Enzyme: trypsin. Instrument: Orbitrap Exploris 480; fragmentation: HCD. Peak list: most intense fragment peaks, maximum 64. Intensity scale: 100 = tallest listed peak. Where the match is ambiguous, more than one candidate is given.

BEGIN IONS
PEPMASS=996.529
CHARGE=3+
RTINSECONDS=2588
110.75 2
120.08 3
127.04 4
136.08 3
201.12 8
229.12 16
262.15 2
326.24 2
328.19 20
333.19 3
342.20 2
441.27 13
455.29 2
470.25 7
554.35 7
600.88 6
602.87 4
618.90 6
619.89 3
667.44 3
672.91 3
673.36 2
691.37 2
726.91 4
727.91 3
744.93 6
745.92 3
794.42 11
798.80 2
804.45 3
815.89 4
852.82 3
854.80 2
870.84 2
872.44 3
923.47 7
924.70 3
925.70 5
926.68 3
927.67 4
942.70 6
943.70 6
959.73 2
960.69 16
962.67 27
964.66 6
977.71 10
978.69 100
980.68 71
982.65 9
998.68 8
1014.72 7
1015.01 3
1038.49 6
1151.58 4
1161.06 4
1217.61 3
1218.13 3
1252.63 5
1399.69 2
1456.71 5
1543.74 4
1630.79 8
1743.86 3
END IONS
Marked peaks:
* 262.15 = y2 +SR
* 333.19 = y3 +A
* 470.25 = y4 +H
* 794.42 = y7 +PQV
* 923.47 = y8 +E
* 1038.49 = y9 +D
* 1151.58 = y10 +L
* 1252.63 = y11 +T
* 1399.69 = y12 +F
* 1456.71 = y13 +G
* 1543.74 = y14 +S
* 1630.79 = y15 +S
* 815.89 = y15++
* 1743.86 = y16 +L
* 872.44 = y16++
* 1015.01 = y19++ +TAL
* 1161.06 = y21++ +YE
* 1217.61 = y22++ +L
* 229.12 = b2 +DL
* 328.19 = b3 +V
* 441.27 = b4 +I
* 554.35 = b5 +L
* 667.44 = b6 +L
* 201.12 = a2
* 326.24 = internal LVI
* 120.08 = Imm-F
* 136.08 = Imm-Y
Putative peptide: DLVILLYETALLSSGFTLDEPQVHASR (0.99)
Modifications: none; Intensity explained: 31%; Cleavages seen: 19 of 26; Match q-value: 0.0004